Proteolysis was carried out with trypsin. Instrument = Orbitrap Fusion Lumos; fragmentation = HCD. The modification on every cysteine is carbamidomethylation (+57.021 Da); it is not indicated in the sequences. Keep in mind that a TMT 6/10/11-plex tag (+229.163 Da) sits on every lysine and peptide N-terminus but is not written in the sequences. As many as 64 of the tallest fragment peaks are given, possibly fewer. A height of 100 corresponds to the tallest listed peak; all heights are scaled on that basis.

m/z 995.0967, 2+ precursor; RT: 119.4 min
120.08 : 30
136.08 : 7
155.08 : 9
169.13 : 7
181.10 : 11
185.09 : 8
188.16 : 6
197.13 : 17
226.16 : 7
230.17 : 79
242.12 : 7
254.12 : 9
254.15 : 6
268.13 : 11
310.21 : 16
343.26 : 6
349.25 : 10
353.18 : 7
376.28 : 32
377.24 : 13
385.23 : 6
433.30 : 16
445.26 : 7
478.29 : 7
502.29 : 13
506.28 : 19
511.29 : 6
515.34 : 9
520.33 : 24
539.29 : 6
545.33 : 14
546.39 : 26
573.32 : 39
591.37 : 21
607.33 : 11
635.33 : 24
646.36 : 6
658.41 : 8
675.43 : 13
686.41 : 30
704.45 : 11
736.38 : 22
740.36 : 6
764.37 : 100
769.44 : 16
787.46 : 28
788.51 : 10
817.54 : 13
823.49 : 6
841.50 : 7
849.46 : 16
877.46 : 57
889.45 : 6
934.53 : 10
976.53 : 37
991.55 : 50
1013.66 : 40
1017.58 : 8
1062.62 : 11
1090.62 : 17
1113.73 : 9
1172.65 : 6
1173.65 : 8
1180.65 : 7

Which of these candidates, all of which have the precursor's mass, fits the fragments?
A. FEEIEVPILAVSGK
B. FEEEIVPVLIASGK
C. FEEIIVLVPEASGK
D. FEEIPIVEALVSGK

B, peptide FEEEIVPVLIASGK.

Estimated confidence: 99%
Identified fragments:
y1 +K	376.28
y2 +G	433.30
y3 +S	520.33
y4 +A	591.37
y5 +I	704.45
y6 +L	817.54
y8 +PV	1013.66
b1 +F	377.24
b2 +E	506.28
b3 +E	635.33
b4 +E	764.37
b5 +I	877.46
b6 +V	976.53
b8 +PV	1172.65
a1	349.25
a2	478.29
a3	607.33
a4	736.38
a5	849.46
int(VP-CO)	169.13
int(VP)	197.13
int(IVP)	310.21
imm(F)	120.08
tag ion	230.17
b8 isotope	1173.65